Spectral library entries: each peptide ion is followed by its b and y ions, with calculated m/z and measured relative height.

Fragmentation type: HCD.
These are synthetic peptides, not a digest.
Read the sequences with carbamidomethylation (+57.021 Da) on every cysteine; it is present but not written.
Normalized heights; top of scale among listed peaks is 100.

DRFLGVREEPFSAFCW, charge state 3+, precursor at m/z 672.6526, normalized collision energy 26
205.097  33.11 y(1), 365.128  38.57 y(2), 512.196  3.93 y(3)
551.786  5.33 b(9)^2, 600.312  1.97 b(10)^2, 673.846  10.74 b(11)^2
717.362  10.48 b(12)^2, 752.881  59.72 b(13)^2, 826.415  100.00 b(14)^2
906.430  83.06 b(15)^2

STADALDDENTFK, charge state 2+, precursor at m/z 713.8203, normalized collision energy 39
147.113  100.00 y(1), 189.087  65.14 b(2), 294.181  62.79 y(2)
375.151  38.31 b(4), 395.229  63.67 y(3), 446.188  13.04 b(5)
509.272  41.58 y(4), 638.314  56.40 y(5), 753.341  51.03 y(6)
868.368  60.64 y(7), 981.452  17.10 y(8), 1052.490  16.52 y(9)

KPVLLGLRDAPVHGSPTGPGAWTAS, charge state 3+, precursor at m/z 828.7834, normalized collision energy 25
106.050  2.51 y(1), 177.087  10.13 y(2), 226.155  2.64 b(2)
278.135  9.97 y(3), 325.223  1.31 b(3), 438.307  2.39 b(4)
464.214  9.22 y(4), 496.816  1.90 b(9)^2, 532.335  1.64 b(10)^2
551.392  2.69 b(5), 630.395  4.84 b(12)^2, 689.325  7.96 y(7)
698.925  10.78 b(13)^2, 746.347  4.85 y(8), 770.952  18.35 b(15)^2
870.002  11.50 b(17)^2, 898.513  19.47 b(18)^2, 944.447  3.73 y(10)
947.039  6.00 b(19)^2, 967.479  1.57 y(20)^2, 975.550  11.59 b(20)^2
992.625  3.59 b(9), 1011.068  100.00 b(21)^2, 1063.662  2.67 b(10)
1104.108  40.45 b(22)^2, 1130.098  2.03 y(23)^2, 1154.632  8.92 b(23)^2
1178.624  9.00 y(24)^2

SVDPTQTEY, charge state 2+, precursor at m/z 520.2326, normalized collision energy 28
182.081  100.00 y(1), 187.108  18.09 b(2), 302.135  8.13 b(3)
311.124  3.07 y(2), 412.171  5.20 y(3), 500.235  2.06 b(5)
540.230  3.13 y(4), 628.294  7.77 b(6), 729.341  8.26 b(7)
738.330  6.03 y(6), 853.357  4.76 y(7)

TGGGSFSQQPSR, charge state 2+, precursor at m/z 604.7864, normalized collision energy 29
159.076  16.80 b(2), 175.119  7.60 y(1), 216.098  10.77 b(3)
262.151  3.67 y(2), 273.119  13.99 b(4), 359.204  100.00 y(3)
360.151  11.36 b(5), 487.262  34.23 y(4), 497.241  3.76 y(9)^2
507.220  7.43 b(6), 525.752  11.75 y(10)^2, 554.263  17.38 y(11)^2
594.252  2.76 b(7), 615.321  26.81 y(5), 702.353  75.10 y(6)
722.310  4.97 b(8), 849.421  51.22 y(7), 936.453  27.59 y(8)
993.475  16.71 y(9), 1050.496  21.12 y(10), 1107.518  5.22 y(11)

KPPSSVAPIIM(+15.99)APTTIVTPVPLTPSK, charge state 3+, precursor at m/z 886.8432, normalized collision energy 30
147.113  10.00 y(1), 226.155  9.45 b(2), 234.145  2.70 y(2)
331.198  53.12 y(3), 382.719  4.81 b(8)^2, 419.755  2.29 y(8)^2
432.245  17.97 y(4), 439.261  3.96 b(9)^2, 470.279  4.03 y(9)^2
495.803  11.96 b(10)^2, 569.320  34.64 b(11)^2, 596.340  14.73 b(6)
604.839  22.67 b(12)^2, 642.382  100.00 y(6), 653.365  4.60 b(13)^2
667.377  44.31 b(7), 725.929  10.72 y(14)^2, 741.451  9.36 y(7)
754.413  10.25 b(15)^2, 761.448  3.41 y(15)^2, 764.430  3.47 b(8)
810.955  12.31 b(16)^2, 838.503  94.14 y(8), 860.489  7.96 b(17)^2
877.514  50.49 b(9), 939.551  97.41 y(9), 990.598  34.08 b(10)
1038.619  92.19 y(10), 1137.634  22.25 b(11), 1151.703  24.80 y(11)
1208.671  63.23 b(12), 1252.751  15.22 y(12), 1353.799  4.23 y(13)
1450.852  39.53 y(14), 1521.889  4.55 y(15)

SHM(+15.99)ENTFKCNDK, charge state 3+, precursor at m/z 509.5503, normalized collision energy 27
147.113  17.29 y(1), 225.098  68.12 b(2), 262.140  4.61 y(2)
268.610  1.28 y(4)^2, 332.658  7.39 y(5)^2, 358.637  7.69 b(6)^2
372.134  3.82 b(3), 376.183  4.44 y(3), 406.192  11.61 y(6)^2
456.716  5.05 y(7)^2, 501.176  8.01 b(4), 513.737  11.87 y(8)^2
536.213  30.20 y(4), 578.259  16.56 y(9)^2, 615.219  6.87 b(5)
633.255  2.04 b(10)^2, 651.776  100.00 y(10)^2, 664.308  32.50 y(5)
690.769  24.32 b(11)^2, 716.267  10.89 b(6), 811.377  13.16 y(6)
863.335  6.26 b(7), 912.424  3.45 y(7), 991.430  1.15 b(8)

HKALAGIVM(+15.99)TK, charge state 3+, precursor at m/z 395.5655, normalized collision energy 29
147.113  40.80 y(1), 247.636  7.10 y(4)^2, 248.160  25.24 y(2)
261.163  2.98 b(5)^2, 266.161  11.74 b(2), 289.674  2.82 b(6)^2
304.178  7.98 y(5)^2, 337.198  13.51 b(3), 346.216  2.15 b(7)^2
395.196  42.53 y(3), 450.282  3.38 b(4), 460.268  2.46 y(9)^2
494.264  100.00 y(4), 521.319  6.99 b(5), 578.341  34.38 b(6)
607.348  11.96 y(5), 664.370  38.11 y(6), 691.425  11.10 b(7)
735.407  4.89 y(7)

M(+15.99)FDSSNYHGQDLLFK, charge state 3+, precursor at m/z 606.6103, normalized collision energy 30
147.113  48.93 y(1), 294.181  72.41 y(2), 295.111  22.55 b(2)
407.265  13.65 y(3), 410.138  13.65 b(3), 479.261  30.74 y(8)^2
497.170  2.13 b(4), 520.349  21.48 y(4), 560.793  12.22 y(9)^2
635.376  6.40 y(5), 649.741  15.01 b(11)^2, 661.330  35.06 y(11)^2
704.846  81.69 y(12)^2, 706.283  2.28 b(12)^2, 762.360  100.00 y(13)^2
820.456  71.14 y(7), 835.894  38.16 y(14)^2, 957.515  27.29 y(8)
1120.579  4.77 y(9)

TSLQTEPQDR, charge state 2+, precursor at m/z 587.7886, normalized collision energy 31
175.119  24.49 y(1), 189.087  27.93 b(2), 290.146  5.83 y(2)
302.171  7.50 b(3), 418.204  3.17 y(3), 430.230  12.70 b(4)
437.207  7.48 y(7)^2, 493.749  10.28 y(8)^2, 515.257  92.68 y(4)
644.300  33.35 y(5), 745.348  100.00 y(6), 873.406  54.98 y(7)
986.490  13.87 y(8)

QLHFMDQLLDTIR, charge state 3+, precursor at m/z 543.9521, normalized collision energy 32
175.119  13.16 y(1), 242.150  1.21 b(2), 263.642  0.45 b(4)^2
288.203  4.22 y(2), 309.184  3.38 y(5)^2, 329.163  0.22 b(5)^2
365.727  0.71 y(6)^2, 379.209  9.77 b(3), 386.676  6.80 b(6)^2
389.251  42.65 y(3), 450.705  7.05 b(7)^2, 504.278  99.22 y(4)
507.247  1.04 b(8)^2, 526.277  6.23 b(4), 617.362  100.00 y(5)
657.318  4.97 b(5), 694.853  0.37 y(11)^2, 730.446  22.80 y(6)
772.345  17.18 b(6), 858.504  1.76 y(7), 900.403  30.74 b(7)
973.531  1.56 y(8), 1013.487  7.70 b(8), 1104.572  0.37 y(9)
1251.640  0.34 y(10)

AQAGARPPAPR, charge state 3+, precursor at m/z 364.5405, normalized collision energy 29
172.108  1.59 y(3)^2, 175.119  5.50 y(1), 200.103  15.01 b(2)
220.634  0.22 y(4)^2, 269.161  8.29 y(5)^2, 271.140  1.02 b(3)
272.172  3.27 y(2), 343.209  1.07 y(3), 347.211  2.28 y(6)^2
382.730  2.20 y(7)^2, 411.241  30.30 y(8)^2, 440.262  6.12 y(4)
446.759  100.00 y(9)^2, 510.789  6.16 y(10)^2, 537.314  30.66 y(5)